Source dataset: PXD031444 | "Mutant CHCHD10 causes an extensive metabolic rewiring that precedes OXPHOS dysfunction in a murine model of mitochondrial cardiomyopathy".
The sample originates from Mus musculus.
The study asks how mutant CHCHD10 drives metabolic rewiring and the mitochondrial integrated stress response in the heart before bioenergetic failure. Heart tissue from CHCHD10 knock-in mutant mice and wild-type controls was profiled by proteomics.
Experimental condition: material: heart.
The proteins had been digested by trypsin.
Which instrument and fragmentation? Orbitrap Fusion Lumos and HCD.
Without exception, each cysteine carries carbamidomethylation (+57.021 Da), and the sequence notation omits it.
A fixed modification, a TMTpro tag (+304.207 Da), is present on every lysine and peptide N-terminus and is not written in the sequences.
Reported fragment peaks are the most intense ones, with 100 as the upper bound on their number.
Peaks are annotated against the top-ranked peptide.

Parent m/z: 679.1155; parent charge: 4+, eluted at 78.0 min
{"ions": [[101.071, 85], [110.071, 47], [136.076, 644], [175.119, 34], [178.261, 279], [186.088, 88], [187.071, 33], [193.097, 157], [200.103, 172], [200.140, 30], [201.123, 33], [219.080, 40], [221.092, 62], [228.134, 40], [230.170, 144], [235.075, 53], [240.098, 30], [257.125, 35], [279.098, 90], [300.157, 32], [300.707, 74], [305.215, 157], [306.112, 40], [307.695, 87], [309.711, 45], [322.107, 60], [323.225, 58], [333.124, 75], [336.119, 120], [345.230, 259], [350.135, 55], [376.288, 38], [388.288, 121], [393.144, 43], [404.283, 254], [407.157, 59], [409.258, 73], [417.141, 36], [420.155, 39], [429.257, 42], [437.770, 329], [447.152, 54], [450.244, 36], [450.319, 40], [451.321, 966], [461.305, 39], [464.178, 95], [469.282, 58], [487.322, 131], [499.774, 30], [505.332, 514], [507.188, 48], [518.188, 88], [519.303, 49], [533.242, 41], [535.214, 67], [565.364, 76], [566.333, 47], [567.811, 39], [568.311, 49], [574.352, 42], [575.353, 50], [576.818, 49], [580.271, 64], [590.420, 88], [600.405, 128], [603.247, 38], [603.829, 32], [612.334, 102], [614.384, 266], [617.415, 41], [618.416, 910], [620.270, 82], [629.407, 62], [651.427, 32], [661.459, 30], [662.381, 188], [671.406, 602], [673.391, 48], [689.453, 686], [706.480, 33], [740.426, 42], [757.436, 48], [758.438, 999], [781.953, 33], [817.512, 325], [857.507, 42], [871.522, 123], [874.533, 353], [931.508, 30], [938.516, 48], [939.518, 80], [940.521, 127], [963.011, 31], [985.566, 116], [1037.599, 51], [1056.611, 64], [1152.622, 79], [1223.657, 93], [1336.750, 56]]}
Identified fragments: y4 at 758.438, y1 at 451.321, b3 at 618.416, b4 at 689.453, Imm-Y at 136.076, y3 at 671.406, b2 at 505.332, b6 at 874.533, b5 at 817.512, y2 at 614.384, b1 at 404.283, internal AQ at 200.103, internal GY-CO at 193.097, tag ion at 305.215, b2-H2O at 487.322, b3-H2O at 600.405, y5 at 871.522, internal GYD at 336.119, y6 at 985.566, internal QGYD at 464.178, b9 at 1223.657, internal YD at 279.098, a3 at 590.420, internal QG at 186.088, y2(2+) at 307.695, Imm-Q at 101.071, b8 at 1152.622, internal M[Oxidation]AN at 333.124, y7 at 1056.611, internal GY at 221.092, internal SSM[Oxidation] at 322.107, internal GYDA at 407.157, b10 at 1336.750, internal YDA at 350.135, internal SM[Oxidation] at 235.075, b7 at 1037.599, internal SSM[Oxidation]A at 393.144, b6-NH3 at 857.507, y4-H2O at 740.426, internal NI at 228.134, internal SM[Oxidation]A at 306.112, internal M[Oxidation]A at 219.080, internal SM[Oxidation]AN at 420.155, a1 at 376.288, internal AQG at 257.125, internal LS at 201.123, internal DA at 187.071, internal DAL at 300.157, a4 at 661.459, internal NI-CO at 200.140
Interpretation: VTIAQGYDALSSM[Oxidation]ANISGYK, probability 0.99
Explained intensity: 72%; Backbone bonds with an ion: 17 of 19; Organism: Mus musculus; Precursor neutral mass: 2712.433 Da; Order not shown by the fragments: S11-M13